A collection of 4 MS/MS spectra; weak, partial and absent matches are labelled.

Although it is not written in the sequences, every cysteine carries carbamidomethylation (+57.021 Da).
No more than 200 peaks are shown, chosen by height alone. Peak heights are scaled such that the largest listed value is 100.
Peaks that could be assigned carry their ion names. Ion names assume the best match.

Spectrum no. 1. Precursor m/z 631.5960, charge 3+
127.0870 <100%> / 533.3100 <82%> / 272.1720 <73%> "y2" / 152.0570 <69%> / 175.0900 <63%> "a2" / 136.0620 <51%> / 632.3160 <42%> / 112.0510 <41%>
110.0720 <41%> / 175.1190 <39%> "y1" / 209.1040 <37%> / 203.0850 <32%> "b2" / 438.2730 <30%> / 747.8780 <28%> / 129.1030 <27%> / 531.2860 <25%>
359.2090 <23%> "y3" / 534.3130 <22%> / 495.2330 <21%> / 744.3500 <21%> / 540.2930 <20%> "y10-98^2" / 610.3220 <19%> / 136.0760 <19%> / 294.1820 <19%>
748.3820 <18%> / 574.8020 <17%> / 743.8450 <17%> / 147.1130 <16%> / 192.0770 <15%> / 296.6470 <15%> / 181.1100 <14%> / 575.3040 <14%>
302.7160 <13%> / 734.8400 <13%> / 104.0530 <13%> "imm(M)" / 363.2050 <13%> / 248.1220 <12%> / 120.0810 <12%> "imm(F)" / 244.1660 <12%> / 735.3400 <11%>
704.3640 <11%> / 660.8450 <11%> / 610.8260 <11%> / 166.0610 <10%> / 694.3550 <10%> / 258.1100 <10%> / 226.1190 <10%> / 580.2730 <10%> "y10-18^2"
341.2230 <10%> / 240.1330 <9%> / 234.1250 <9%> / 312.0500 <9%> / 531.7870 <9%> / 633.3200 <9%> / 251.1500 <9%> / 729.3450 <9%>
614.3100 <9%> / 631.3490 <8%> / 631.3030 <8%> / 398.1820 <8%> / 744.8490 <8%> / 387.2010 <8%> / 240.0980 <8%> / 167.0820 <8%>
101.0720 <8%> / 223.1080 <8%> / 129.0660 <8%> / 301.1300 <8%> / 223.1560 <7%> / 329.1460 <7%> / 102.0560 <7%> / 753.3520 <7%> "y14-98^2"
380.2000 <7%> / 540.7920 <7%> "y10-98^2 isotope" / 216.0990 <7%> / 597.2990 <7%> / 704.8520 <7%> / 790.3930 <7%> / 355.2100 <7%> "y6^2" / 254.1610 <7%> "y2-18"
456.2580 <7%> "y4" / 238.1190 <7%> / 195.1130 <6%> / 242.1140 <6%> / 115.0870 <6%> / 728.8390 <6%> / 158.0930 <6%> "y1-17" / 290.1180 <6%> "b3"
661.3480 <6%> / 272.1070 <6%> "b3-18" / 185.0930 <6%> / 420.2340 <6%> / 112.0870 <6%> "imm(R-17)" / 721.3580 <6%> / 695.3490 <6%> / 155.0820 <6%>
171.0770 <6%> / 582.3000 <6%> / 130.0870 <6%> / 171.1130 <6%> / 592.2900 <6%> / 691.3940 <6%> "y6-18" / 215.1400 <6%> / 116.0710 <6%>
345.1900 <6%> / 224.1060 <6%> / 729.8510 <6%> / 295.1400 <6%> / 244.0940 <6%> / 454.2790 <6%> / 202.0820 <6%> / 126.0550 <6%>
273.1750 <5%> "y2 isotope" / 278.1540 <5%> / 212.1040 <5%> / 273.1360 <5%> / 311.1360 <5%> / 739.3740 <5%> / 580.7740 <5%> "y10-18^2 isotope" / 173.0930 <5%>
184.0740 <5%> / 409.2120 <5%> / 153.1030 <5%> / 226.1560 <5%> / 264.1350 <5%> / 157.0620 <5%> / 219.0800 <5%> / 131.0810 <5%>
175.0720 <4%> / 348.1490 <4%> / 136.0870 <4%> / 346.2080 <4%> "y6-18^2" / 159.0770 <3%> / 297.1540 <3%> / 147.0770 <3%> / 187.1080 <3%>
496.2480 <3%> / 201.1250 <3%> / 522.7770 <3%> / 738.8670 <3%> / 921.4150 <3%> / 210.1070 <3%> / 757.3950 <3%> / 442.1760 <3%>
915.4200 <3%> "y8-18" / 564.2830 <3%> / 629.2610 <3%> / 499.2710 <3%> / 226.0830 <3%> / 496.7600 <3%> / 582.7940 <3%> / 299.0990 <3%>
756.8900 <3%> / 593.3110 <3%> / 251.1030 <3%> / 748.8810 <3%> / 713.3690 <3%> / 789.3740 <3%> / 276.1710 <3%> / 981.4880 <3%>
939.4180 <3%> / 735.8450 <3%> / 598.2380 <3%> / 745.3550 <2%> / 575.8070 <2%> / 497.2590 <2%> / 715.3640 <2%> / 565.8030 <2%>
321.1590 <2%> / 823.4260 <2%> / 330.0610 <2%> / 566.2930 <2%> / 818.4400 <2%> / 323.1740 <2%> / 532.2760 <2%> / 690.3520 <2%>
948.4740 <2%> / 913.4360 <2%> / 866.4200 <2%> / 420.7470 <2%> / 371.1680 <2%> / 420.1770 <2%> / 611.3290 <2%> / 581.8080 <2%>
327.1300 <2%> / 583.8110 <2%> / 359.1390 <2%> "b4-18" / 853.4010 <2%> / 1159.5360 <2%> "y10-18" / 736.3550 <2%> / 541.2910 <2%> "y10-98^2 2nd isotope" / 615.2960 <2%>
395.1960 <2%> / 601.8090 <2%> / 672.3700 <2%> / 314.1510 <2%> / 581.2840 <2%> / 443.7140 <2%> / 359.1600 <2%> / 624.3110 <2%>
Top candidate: AMSSTAS[Phospho]PFGS[Phospho]PRPSPR
Estimated confidence: likely
Competing matches: AMSST[Phospho]ASPFGS[Phospho]PRPSPR [unlikely]; AMSS[Phospho]TASPFGS[Phospho]PRPSPR [unlikely]
The fragments leave the site open.

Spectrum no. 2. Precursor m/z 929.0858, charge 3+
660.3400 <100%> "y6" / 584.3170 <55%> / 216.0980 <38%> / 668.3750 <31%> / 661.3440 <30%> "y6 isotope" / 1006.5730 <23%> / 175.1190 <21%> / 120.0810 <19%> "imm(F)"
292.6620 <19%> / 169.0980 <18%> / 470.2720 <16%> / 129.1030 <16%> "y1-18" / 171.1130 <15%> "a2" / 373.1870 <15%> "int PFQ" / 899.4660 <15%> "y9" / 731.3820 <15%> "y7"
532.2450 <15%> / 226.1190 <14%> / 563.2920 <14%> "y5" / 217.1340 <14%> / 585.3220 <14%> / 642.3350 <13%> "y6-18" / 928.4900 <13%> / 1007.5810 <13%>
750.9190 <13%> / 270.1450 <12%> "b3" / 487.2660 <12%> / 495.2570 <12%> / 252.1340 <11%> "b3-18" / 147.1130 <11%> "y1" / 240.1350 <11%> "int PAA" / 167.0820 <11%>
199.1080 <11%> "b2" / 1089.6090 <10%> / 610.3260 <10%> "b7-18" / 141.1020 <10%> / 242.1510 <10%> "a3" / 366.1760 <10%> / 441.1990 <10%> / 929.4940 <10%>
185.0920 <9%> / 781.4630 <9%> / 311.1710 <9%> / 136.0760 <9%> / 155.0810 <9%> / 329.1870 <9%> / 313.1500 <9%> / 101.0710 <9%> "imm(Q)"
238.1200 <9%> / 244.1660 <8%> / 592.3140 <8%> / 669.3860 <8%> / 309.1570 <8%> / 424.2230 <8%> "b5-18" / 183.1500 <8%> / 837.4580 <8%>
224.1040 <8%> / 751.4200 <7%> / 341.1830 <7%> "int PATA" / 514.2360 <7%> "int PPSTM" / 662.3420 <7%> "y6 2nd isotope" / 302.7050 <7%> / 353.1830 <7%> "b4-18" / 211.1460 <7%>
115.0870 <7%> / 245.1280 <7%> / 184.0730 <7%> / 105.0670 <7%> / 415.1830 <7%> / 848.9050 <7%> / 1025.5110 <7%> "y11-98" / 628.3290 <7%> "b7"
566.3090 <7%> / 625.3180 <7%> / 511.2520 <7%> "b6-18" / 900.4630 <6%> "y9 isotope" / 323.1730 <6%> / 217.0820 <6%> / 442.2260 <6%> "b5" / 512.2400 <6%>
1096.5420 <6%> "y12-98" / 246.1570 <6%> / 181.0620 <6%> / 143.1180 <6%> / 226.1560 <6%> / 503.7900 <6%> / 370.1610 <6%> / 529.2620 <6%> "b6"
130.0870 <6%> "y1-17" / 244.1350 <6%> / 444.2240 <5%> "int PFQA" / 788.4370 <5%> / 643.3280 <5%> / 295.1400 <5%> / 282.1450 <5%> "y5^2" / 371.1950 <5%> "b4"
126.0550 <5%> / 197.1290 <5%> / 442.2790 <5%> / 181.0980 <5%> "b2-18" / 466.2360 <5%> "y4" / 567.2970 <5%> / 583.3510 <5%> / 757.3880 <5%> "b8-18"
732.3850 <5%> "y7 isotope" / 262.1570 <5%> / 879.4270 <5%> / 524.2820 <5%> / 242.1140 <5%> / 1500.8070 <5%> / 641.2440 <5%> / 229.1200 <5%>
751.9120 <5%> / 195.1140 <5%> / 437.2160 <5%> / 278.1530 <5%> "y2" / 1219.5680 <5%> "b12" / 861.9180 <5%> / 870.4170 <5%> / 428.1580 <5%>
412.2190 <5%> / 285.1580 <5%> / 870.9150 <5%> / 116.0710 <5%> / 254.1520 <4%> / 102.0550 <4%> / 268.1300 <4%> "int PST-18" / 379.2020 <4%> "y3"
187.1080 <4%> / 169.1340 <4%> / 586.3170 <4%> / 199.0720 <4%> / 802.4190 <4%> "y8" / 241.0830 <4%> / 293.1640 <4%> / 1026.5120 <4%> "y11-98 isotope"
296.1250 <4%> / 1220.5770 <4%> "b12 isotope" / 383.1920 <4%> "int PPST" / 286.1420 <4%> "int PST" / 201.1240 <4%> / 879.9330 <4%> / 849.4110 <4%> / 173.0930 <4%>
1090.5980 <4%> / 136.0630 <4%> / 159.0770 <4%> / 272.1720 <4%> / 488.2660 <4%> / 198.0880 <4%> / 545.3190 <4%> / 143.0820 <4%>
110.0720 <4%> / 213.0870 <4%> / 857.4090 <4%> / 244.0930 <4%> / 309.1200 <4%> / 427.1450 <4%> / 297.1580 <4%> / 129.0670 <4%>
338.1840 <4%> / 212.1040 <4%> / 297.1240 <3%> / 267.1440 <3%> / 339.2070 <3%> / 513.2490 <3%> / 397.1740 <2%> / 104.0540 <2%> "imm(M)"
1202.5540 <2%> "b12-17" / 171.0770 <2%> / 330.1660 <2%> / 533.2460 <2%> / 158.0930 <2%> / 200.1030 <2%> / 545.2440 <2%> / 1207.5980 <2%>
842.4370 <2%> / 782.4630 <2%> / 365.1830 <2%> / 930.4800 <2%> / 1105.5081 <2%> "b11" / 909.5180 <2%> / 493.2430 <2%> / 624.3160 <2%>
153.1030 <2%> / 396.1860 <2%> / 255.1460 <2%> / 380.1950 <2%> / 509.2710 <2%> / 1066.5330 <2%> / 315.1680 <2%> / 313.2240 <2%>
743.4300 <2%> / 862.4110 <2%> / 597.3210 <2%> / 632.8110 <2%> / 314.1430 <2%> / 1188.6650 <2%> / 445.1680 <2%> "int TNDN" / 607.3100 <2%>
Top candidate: TPATASVFTNDNPFQAGS[Phospho]PAAPPSTMK
Estimated confidence: confident
Chemical formula: C118H182N31O43PS
Matched intensity: 34%
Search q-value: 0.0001
Order taken from the database: T1-P2, F8-D11, P13-S18

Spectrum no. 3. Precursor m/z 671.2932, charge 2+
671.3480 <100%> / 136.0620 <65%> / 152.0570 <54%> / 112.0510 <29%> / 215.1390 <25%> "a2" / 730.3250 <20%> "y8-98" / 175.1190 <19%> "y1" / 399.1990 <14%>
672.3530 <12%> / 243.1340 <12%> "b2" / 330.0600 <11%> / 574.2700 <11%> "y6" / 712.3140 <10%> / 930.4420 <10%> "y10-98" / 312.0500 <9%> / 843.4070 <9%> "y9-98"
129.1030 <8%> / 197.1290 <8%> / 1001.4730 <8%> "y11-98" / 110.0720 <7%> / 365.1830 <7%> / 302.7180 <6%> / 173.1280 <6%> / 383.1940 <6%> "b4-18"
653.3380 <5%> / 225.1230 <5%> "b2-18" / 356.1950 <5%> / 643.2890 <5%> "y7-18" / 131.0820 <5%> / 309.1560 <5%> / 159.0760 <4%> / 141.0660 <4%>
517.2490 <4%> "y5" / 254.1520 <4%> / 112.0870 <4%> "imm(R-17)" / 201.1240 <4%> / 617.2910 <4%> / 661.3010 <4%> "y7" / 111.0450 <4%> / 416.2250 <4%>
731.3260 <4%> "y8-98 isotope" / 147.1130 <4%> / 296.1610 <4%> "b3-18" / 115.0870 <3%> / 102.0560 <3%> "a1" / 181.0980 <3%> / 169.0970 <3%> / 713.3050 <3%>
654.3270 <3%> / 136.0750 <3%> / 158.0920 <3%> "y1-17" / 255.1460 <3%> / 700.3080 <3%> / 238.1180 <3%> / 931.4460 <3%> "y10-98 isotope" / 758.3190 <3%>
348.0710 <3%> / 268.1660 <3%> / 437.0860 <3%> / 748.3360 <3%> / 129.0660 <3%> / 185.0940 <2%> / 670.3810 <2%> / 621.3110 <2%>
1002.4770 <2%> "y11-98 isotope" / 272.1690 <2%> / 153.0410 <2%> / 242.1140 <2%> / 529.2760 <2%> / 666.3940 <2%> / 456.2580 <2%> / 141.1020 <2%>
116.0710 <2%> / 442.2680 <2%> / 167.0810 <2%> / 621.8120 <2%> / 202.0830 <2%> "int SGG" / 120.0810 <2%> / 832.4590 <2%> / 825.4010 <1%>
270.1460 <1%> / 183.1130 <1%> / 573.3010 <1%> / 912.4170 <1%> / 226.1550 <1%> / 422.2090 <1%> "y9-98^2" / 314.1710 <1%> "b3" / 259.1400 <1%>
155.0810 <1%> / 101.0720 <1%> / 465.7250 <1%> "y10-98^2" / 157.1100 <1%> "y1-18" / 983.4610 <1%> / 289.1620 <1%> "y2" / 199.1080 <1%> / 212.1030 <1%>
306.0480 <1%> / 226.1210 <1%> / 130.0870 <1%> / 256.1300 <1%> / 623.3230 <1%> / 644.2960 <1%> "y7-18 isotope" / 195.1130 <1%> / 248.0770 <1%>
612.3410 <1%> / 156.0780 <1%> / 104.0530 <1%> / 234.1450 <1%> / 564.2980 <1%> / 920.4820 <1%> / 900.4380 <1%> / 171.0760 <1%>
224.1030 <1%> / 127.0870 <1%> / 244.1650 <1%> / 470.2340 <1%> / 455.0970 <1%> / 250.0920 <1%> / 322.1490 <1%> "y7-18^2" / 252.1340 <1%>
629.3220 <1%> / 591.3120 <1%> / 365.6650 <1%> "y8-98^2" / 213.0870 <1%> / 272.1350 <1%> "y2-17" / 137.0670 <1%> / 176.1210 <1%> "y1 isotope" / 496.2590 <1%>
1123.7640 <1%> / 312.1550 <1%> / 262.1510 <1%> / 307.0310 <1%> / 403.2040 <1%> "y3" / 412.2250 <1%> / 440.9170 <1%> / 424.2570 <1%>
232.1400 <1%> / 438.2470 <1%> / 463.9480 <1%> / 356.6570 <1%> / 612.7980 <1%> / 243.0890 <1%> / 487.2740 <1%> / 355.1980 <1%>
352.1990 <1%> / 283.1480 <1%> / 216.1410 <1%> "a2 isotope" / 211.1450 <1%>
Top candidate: ELASLS[Phospho]SGGGNNR
Estimated confidence: probable
Competing matches: ELAS[Phospho]LSSGGGNNR [unlikely]
The fragments leave the site open.
Chemical formula: C49H85N18O24P
Matched intensity: 25%
Order taken from the database: E1-L2, S4-S6

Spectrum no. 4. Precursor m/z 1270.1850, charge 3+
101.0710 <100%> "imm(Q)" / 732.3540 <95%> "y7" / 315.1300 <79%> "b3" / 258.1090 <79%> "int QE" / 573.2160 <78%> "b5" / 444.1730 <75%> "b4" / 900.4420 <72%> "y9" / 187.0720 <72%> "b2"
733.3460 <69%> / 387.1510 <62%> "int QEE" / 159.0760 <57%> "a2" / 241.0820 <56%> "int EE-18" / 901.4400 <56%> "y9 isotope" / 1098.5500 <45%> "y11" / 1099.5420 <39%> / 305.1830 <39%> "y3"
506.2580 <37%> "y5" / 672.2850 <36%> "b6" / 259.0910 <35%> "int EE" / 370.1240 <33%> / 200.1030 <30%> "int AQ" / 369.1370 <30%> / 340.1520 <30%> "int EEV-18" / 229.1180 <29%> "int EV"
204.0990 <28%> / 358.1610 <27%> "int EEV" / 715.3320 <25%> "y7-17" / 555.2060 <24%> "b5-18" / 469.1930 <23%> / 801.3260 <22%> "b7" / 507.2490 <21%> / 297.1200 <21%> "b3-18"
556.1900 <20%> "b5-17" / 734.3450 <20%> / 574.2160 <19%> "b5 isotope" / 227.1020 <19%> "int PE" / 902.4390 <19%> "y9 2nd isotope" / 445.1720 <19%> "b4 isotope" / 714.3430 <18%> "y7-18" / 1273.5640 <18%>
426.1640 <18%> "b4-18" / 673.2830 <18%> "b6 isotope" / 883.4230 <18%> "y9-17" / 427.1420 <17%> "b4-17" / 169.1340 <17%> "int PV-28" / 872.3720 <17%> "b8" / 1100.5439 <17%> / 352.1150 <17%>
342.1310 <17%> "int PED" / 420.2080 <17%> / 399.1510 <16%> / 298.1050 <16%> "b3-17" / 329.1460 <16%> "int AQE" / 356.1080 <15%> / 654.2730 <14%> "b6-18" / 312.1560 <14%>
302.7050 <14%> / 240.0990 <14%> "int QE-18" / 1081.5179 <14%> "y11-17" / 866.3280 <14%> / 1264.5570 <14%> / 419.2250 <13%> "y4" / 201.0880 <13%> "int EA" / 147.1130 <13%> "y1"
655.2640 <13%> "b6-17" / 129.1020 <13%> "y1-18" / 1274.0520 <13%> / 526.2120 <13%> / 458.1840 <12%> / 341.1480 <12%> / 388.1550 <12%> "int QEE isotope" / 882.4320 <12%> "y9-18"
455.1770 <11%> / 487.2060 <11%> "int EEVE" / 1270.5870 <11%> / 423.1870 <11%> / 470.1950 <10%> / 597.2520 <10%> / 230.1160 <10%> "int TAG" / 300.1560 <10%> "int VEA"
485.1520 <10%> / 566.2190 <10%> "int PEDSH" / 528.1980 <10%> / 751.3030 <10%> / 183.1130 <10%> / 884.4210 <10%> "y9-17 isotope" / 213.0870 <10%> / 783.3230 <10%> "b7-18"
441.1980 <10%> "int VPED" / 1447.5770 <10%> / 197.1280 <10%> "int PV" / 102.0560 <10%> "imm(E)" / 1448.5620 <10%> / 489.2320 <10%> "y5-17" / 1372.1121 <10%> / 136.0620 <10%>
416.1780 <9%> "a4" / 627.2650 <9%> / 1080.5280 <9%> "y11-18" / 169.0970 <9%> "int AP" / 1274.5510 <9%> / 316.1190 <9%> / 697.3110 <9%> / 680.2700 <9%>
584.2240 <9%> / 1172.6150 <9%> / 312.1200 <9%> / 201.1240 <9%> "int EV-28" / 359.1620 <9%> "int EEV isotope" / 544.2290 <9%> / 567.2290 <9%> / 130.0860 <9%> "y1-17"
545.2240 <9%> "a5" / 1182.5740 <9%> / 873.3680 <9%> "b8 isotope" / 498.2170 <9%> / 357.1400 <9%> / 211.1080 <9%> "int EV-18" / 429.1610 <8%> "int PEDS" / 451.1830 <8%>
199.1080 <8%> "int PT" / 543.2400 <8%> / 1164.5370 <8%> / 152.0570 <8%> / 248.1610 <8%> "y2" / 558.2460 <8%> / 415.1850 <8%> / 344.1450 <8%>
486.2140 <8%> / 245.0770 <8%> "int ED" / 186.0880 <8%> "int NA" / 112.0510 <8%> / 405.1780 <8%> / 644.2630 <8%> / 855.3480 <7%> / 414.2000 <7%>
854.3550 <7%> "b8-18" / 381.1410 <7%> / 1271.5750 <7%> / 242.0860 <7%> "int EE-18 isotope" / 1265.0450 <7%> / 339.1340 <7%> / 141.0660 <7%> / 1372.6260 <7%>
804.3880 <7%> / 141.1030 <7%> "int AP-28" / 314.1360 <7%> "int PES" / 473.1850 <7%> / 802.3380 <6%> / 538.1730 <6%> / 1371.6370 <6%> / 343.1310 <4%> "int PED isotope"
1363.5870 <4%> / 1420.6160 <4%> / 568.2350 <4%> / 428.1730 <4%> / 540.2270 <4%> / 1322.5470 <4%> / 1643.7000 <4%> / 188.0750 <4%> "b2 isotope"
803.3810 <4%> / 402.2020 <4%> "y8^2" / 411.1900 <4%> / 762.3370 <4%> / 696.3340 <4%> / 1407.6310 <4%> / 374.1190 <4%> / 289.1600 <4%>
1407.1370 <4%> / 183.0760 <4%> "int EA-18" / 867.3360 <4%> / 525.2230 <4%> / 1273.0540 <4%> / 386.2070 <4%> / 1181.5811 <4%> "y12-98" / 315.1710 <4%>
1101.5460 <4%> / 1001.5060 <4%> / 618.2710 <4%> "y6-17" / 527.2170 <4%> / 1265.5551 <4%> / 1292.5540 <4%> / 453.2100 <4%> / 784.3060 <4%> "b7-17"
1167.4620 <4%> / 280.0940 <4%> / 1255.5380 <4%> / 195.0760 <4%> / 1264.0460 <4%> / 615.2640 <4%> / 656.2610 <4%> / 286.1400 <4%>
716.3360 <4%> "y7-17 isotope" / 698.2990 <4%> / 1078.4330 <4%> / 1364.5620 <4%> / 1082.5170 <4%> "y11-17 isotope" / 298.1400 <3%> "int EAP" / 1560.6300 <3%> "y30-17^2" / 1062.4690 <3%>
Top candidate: DAQEEVEAPVPEDSHNADETAGS[Phospho]AT[Phospho]PTPAPESNGTK
Estimated confidence: unlikely
Competing matches: DAQEEVEAPVPEDS[Phospho]HNADETAGS[Phospho]ATPTPAPESNGTK [unlikely]; DAQEEVEAPVPEDSHNADET[Phospho]AGS[Phospho]ATPTPAPESNGTK [unlikely]; DAQEEVEAPVPEDSHNADET[Phospho]AGSAT[Phospho]PTPAPESNGTK [unlikely]
The fragments leave the site open.

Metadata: The sample was prepared from Neurospora crassa. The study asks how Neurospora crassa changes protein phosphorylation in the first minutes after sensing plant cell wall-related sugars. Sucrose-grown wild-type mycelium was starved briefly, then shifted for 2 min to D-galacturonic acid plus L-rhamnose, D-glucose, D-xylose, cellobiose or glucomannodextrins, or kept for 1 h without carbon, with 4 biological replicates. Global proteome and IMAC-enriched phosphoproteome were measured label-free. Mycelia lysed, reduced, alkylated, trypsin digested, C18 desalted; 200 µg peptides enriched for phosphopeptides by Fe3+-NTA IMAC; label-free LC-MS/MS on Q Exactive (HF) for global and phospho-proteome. The proteins had been digested by trypsin.